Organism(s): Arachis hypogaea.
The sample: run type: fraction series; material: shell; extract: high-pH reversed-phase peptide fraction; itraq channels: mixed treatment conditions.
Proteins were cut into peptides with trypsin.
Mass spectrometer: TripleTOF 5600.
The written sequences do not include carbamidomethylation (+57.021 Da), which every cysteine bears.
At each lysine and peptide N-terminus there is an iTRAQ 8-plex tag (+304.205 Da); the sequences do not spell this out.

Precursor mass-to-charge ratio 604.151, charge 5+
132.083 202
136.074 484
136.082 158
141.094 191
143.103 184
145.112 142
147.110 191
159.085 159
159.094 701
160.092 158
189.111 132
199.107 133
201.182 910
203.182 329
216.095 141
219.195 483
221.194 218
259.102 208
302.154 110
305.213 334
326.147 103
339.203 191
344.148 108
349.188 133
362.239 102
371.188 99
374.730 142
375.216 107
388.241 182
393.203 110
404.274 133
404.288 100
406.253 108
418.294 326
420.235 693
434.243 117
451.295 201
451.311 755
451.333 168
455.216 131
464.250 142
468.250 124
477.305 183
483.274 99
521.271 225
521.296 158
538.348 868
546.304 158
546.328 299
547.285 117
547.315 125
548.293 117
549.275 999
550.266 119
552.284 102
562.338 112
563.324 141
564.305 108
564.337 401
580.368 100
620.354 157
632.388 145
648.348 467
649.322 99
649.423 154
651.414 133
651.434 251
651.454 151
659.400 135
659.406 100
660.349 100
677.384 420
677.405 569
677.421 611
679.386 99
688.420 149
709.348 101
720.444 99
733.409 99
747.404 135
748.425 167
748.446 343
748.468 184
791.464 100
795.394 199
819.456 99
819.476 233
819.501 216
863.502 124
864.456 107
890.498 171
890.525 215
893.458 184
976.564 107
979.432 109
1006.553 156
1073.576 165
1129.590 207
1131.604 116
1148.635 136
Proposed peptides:
1. TASLAAANSGVLPPPTATLSQLISK | 90%
Modified residues: only the fixed ones
Chemical formula: C120[13C]14H230N34[15N]2O41
Bonds covered: 11 of 24
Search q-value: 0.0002
Interpreted peaks:
mz,ion
259.10,int. NSG
305.21,cleaved tag
406.25,b1
451.31,y1
464.25,int. PPPTA
477.31,b2
538.35,y2
546.33,b3-H2O
564.34,b3
649.42,a4
651.43,y3
659.40,b4-H2O
677.42,b4
748.45,b5
819.48,b6
890.53,b7
1073.58,b9-H2O
1131.60,b10-NH3
1148.64,b10